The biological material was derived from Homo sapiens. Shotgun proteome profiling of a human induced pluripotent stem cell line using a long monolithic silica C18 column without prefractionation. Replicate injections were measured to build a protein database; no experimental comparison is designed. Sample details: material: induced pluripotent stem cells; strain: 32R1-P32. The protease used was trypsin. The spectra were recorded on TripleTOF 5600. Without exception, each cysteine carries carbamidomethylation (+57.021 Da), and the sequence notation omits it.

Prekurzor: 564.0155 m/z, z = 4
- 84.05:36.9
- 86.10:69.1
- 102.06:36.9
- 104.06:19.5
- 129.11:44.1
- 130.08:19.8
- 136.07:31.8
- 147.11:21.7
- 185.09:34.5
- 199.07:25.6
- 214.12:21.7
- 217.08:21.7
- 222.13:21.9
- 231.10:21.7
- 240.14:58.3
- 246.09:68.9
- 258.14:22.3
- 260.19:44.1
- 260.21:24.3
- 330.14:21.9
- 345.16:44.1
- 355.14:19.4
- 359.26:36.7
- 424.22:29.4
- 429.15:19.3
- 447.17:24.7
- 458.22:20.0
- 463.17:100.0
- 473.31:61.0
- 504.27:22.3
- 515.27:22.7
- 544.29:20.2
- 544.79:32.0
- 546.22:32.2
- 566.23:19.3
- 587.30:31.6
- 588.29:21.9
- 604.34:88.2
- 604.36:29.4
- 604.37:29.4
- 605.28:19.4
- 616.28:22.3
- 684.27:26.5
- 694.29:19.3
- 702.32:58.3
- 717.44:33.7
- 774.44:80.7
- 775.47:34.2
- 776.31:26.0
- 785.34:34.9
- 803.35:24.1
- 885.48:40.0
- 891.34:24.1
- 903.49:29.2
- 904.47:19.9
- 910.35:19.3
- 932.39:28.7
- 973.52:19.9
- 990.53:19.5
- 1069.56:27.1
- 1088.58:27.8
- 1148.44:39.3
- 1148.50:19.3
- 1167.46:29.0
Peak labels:
604.34  y5
774.44  y7
86.10  immonium L/I
246.09  int(MN)
473.31  y4
240.14  b2-H2O
702.32  b6-H2O
260.19  y2
885.48  y8-H2O
1148.44  b10-H2O
102.06  a1
359.26  y3
185.09  int(PS)
136.07  immonium Y
424.22  b4-H2O
903.49  y8
932.39  b8-H2O
1069.56  y10-H2O
803.35  b7-H2O
258.14  b2
147.11  y1
214.12  int(NV)
544.29  y10 2+
130.08  y1-NH3
990.53  y9
605.28  b5
429.15  int(DPSE)
ID: EKPSYDTETDPSEGLMNVLK
Chance of being right: 99%
Formula: C96H153N23O37S
Monoisotopic mass: 2252.0518 Da
Error: -8.4 ppm
Matched intensity: 50%
Bonds covered: 11 of 19
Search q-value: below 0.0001
Protein: Calcyclin-binding protein (CACYBP, Q9HB71)
Taxon: Homo sapiens
Stretches of unproven order: E1-K2, P3-Y5, D6-D10, G14-L15